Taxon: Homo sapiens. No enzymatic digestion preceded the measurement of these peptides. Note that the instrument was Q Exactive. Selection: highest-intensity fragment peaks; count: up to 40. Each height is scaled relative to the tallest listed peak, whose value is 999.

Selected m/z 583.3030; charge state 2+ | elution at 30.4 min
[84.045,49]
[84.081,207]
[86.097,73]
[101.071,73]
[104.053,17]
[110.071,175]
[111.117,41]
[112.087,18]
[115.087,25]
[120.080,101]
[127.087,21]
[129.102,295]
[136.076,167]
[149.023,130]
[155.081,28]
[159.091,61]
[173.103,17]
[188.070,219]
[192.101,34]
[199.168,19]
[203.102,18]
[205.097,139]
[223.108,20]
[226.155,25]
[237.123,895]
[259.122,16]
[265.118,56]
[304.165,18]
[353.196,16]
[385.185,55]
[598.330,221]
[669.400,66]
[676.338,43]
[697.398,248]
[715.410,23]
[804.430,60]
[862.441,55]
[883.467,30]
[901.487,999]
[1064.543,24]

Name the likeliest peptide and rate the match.
  TYPKRTDVW [very strong, 99%]

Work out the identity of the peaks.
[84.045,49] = n/a
[84.081,207] = imm(K-NH3)
[86.097,73] = n/a
[101.071,73] = n/a
[104.053,17] = n/a
[110.071,175] = n/a
[111.117,41] = n/a
[112.087,18] = imm(R-NH3)
[115.087,25] = n/a
[120.080,101] = n/a
[127.087,21] = n/a
[129.102,295] = n/a
[136.076,167] = imm(Y)
[149.023,130] = n/a
[155.081,28] = n/a
[159.091,61] = imm(W)
[173.103,17] = n/a
[188.070,219] = n/a
[192.101,34] = n/a
[199.168,19] = n/a
[203.102,18] = n/a
[205.097,139] = y1
[223.108,20] = n/a
[226.155,25] = internal PK
[237.123,895] = a2
[259.122,16] = n/a
[265.118,56] = b2
[304.165,18] = y2
[353.196,16] = n/a
[385.185,55] = n/a
[598.330,221] = internal PKRTD
[669.400,66] = n/a
[676.338,43] = y5
[697.398,248] = internal PKRTDV
[715.410,23] = n/a
[804.430,60] = y6
[862.441,55] = b7
[883.467,30] = y7-H2O
[901.487,999] = y7
[1064.543,24] = y8

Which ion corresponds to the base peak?
m/z 901.487 is y7: the last 7 residues (PKRTDVW), charge 1+.

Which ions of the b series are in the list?
b2 and b7.

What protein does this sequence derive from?
Protein RRP5 homolog (PDCD11, Q14690), residues 1790 to 1798.